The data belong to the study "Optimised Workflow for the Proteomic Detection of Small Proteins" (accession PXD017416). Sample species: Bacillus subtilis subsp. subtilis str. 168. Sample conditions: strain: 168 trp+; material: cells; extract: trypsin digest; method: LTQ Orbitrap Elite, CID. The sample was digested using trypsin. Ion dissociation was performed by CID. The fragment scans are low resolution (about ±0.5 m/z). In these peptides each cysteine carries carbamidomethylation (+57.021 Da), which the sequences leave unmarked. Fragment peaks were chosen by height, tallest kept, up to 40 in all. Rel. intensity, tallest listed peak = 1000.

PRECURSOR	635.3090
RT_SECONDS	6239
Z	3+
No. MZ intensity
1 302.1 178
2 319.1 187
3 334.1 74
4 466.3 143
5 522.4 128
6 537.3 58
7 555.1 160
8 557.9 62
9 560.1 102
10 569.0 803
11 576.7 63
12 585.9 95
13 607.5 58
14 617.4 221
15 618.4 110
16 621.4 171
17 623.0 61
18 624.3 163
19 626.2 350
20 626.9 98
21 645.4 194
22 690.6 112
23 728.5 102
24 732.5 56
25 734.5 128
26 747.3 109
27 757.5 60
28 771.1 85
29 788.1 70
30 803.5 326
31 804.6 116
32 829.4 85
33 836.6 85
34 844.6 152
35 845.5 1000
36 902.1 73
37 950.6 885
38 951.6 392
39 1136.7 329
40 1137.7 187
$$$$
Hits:
1. TLDAVHVDTSMLVMDEK	0.99
Calculated monoisotopic mass: 1902.9067 Da; Mass error: -0.8 ppm; Bonds covered: 8 of 16; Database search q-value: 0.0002; Protein: Uncharacterized sugar kinase YdjE (ydjE, O34768); Protein's organism: Bacillus subtilis; Measured neutral mass: 1902.905 Da; Order not shown by the fragments: A4-H6, V7-M11, D15-K17
Interpreted peaks:
| m/z | ion |
|---|---|
| 522.4 | y4 |
| 621.4 | y5 |
| 734.5 | y6 |
| 788.1 | y14^2 |
| 845.5 | y15^2 |
| 902.1 | y16^2 |
| 319.1 | b6^2 |
| 585.9 | b11^2 |
| 757.5 | b14^2 |
| 836.6 | y15-18^2 |